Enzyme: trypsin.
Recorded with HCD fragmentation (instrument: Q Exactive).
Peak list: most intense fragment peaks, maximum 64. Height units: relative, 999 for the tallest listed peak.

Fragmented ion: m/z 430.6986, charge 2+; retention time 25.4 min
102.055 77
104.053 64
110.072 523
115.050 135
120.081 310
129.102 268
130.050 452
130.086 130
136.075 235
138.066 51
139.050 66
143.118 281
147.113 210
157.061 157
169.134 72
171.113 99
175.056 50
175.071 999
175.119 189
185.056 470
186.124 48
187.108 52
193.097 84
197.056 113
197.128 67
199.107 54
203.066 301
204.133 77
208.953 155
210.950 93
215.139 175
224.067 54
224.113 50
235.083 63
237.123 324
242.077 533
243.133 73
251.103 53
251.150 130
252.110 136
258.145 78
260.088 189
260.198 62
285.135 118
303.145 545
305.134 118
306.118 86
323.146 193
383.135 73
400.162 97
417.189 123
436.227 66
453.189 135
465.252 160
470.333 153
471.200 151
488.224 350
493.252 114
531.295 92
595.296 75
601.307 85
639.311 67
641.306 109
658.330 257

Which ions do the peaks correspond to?
  303.145 y2
  417.189 y3
  488.224 y4
  601.307 y5
  658.330 y6
  203.066 b2
  260.088 b3
  285.135 y2-H2O
  400.162 y3-NH3
  471.200 y4-NH3
  641.306 y6-NH3
  185.056 b2-H2O
  242.077 b3-H2O
  175.071 a2
  143.118 int(GL-CO)
  171.113 int(GL)
  224.113 int(NH-CO)
  252.110 int(NH)
  258.145 int(SGL)
  323.146 int(ANH)
  436.227 int(LANH)
  110.072 Imm-H
  120.081 Imm-F

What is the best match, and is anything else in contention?
DSGLANHF
Est. probability: 99%

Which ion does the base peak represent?
m/z: 175.071 | Ion: a2 | Description: the first 2 residues (DS), charge 1+, minus CO